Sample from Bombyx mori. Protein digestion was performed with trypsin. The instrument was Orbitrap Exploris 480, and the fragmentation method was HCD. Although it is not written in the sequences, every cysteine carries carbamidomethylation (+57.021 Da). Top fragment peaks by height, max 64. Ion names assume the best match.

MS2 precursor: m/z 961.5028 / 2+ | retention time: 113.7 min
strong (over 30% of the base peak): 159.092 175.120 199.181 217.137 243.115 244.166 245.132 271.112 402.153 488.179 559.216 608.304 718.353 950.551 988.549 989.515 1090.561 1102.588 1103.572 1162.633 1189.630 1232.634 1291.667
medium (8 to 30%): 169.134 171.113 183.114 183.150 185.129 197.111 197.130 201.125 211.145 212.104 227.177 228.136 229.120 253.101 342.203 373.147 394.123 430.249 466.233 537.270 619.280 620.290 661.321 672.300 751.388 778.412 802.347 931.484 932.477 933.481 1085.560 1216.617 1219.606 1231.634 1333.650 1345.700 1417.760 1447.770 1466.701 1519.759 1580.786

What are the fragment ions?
[(466.233, "y4"), (537.270, "y5"), (608.304, "y6"), (778.412, "y8"), (988.549, "y10"), (1102.588, "y11"), (1189.630, "y12"), (1417.760, "y14"), (1580.786, "y15"), (227.177, "b2"), (342.203, "b3"), (620.290, "b5"), (1085.560, "y11-NH3"), (199.181, "a2")]

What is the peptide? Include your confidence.
LLDYDLSNPLGIAAGFDK
Match probability: 0.99
Close rivals: none

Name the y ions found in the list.
y4, y5, y6, y8, y10, y11, y12, y14 and y15.

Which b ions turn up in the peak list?
b2, b3 and b5.

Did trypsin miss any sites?
The peptide contains none.

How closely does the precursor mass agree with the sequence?
The expected m/z is 961.4989, making the error +4.0 ppm.